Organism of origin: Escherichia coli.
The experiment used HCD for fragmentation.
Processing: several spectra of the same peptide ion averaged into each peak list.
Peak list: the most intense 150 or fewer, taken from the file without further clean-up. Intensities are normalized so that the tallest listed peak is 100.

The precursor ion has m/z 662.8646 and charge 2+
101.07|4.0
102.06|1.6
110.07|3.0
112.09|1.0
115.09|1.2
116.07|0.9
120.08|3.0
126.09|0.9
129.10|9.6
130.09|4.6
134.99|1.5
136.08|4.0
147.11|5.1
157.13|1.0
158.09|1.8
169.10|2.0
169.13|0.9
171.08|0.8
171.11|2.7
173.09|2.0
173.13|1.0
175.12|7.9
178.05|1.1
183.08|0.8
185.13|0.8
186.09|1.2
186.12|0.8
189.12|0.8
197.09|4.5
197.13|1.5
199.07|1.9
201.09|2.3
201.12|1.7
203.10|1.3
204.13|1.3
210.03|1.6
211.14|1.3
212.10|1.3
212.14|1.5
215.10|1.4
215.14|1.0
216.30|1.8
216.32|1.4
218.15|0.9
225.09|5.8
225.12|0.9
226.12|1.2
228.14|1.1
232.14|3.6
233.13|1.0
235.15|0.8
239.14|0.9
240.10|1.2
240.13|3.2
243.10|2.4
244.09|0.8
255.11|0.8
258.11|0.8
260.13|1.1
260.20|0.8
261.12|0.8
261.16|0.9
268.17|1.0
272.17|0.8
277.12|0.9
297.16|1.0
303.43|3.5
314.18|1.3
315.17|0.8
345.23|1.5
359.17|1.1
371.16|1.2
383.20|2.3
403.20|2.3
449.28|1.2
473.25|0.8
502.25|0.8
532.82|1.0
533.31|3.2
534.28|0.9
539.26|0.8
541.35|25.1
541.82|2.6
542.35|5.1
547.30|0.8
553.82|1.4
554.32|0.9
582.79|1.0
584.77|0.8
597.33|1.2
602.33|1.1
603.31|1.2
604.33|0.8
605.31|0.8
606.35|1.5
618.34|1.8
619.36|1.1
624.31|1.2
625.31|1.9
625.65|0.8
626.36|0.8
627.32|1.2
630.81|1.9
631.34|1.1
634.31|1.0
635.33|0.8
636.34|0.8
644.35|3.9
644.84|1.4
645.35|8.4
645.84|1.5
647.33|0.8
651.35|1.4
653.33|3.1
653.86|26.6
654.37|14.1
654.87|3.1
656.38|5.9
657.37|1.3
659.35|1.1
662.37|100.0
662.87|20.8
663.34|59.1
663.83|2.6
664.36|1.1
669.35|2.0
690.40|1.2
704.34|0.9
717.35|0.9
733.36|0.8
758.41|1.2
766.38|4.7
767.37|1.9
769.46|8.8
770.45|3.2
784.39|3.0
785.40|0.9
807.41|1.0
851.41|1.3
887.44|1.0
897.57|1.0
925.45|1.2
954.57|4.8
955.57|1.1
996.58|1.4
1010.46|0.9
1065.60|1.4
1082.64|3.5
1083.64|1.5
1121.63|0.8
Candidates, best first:
1) [+42.0106]-AEQGKLDPVIGR - 99%
Explained intensity: 38%
Backbone bonds with an ion: 10 of 11
Organism: Escherichia coli
Residues the ladder does not order: P8-V9
Assignments: 101.07: immonium Q | 102.06: immonium E | 112.09: immonium R-NH3 | 158.09: y1-NH3+ | 169.13: PV-CO internal | 171.11: IG internal | 175.12: y1+ | 186.09: QG internal | 186.12: GK internal | 197.13: PV internal | 215.10: a2+ | 225.09: b2-H2O+ | 232.14: y2+ | 240.10: EQ-H2O internal | 243.10: b2+ | 258.11: EQ internal | 314.18: QGK internal | 345.23: y3+ | 371.16: b3+ | 449.28: y8++ | 532.82: y10-H2O++ | 533.31: y10-NH3++ | 539.26: b5-NH3+ | 541.35: y5+ | 541.82: y10++ | 542.35: y5+ isotope | 547.30: b10++ | 597.33: y11-H2O++ | 606.35: y11++ | 651.35: b6-H2O+ | 653.86: parent-H2O++ | 654.37: parent-H2O++ isotope | 654.87: parent-H2O++ 2nd isotope | 656.38: y6+ | 657.37: y6+ isotope | 662.87: parent++ | 669.35: b6+ | 766.38: b7-H2O+ | 767.37: b7-H2O+ isotope | 769.46: y7+ | 770.45: y7+ isotope | 784.39: b7+ | 785.40: b7+ isotope | 897.57: y8+ | 954.57: y9+ | 955.57: y9+ isotope | 1065.60: y10-NH3+ | 1082.64: y10+ | 1083.64: y10+ isotope